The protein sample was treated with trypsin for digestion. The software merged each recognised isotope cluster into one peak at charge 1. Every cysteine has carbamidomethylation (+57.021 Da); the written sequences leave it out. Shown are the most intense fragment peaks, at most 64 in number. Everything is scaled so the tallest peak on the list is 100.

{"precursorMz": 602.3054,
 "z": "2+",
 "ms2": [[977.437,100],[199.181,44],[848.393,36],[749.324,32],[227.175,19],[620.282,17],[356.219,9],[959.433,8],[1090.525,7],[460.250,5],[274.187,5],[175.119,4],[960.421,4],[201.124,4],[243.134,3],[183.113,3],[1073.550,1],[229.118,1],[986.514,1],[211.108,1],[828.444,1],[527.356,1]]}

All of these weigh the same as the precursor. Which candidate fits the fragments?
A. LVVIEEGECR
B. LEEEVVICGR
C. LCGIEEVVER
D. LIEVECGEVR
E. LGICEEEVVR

Choice D (LIEVECGEVR).

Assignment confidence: 99%
Fragment matches: 175.119: y1 | 199.181: a2 | 201.124: int(EV-CO) | 211.108: int(EV-H2O) | 227.175: b2 | 229.118: int(EV) | 243.134: int(IE) | 274.187: y2 | 356.219: b3 | 460.250: y4 | 620.282: y5 | 749.324: y6 | 848.393: y7 | 959.433: y8-H2O | 977.437: y8 | 1090.525: y9